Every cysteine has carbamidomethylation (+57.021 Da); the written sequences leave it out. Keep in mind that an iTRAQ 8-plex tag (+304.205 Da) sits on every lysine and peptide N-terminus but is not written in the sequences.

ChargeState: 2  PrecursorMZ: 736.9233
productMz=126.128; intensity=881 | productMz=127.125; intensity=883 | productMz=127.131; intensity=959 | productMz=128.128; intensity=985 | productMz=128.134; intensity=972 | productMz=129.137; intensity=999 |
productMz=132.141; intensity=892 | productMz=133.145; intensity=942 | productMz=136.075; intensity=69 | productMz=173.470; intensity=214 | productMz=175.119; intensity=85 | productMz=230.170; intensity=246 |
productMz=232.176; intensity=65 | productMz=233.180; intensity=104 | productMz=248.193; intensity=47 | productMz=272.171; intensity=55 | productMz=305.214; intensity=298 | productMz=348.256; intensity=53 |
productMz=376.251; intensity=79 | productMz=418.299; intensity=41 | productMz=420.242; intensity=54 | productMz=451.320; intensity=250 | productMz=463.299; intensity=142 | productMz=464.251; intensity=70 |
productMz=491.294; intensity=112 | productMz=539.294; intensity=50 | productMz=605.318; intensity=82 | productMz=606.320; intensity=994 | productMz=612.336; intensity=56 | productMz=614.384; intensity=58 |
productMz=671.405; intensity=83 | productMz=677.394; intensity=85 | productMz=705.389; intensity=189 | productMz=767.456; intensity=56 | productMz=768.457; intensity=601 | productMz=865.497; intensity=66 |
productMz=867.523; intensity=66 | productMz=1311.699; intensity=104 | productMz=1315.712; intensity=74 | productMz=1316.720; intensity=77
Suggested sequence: WDVPGYK (confident, 99%)
PTMs: only the fixed ones
Formula: C56[13C]14H105N15[15N]2O17
Bond coverage: 6 of 6
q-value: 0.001
Protein: ATP synthase subunit d, mitochondrial (ATP7, P30902)
Residues: 159-165
Organism: Saccharomyces cerevisiae
Measured neutral mass: 1471.832 Da
Annotation: 606.320 b2, 768.457 y4, 305.214 tag ion, 451.320 y1, 705.389 b3, 463.299 a1, 491.294 b1, 677.394 a3, 671.405 y3, 136.075 imm(Y), 867.523 y5, 614.384 y2

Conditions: Sample organism: Saccharomyces cerevisiae. The digestion used trypsin. Acquired with HCD fragmentation.